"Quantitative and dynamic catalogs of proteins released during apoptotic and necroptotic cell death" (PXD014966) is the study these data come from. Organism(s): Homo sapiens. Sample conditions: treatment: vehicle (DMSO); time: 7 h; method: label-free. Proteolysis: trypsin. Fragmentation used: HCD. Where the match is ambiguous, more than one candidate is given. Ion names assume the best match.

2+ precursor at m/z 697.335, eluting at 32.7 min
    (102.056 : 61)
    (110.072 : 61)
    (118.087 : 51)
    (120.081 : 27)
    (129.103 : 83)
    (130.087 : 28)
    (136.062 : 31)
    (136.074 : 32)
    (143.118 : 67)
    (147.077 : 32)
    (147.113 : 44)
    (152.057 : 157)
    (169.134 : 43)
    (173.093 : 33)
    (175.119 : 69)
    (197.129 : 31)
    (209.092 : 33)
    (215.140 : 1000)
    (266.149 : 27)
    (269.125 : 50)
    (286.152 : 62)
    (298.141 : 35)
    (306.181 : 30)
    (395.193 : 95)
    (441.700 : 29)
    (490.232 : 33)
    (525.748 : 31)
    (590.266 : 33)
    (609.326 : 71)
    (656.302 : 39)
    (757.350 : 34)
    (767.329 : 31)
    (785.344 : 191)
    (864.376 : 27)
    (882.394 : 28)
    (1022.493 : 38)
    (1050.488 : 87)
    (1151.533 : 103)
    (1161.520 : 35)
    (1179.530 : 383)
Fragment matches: 118.087 y1 +V, 215.140 y2 +P, 609.326 y6, 286.152 b2 +ER, 656.302 b6, 785.344 b7 +E, 882.394 b8 +P, 441.700 b8++, 490.232 b9++ +P, 1050.488 b10 +A, 525.748 b10++, 1179.530 b11 +E, 590.266 b11++, 197.129 y2-H2O, 269.125 b2-NH3, 767.329 b7-H2O, 1161.520 b11-H2O, 102.056 a1, 757.350 a7, 1022.493 a10, 1151.533 a11, 266.149 internal-PPA, 298.141 internal-PAE, 395.193 internal-EPPA
Top candidate: ERPGSEEPPAEPV, 0.99
Elemental formula: C59H92N16O23
Theoretical neutral mass: 1392.6521 Da
Share of listed intensity explained: 76%
Backbone bonds with an ion: 8 of 12
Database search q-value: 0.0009
Observed mass: 1392.655 Da
Specificity: one end was not made by the enzyme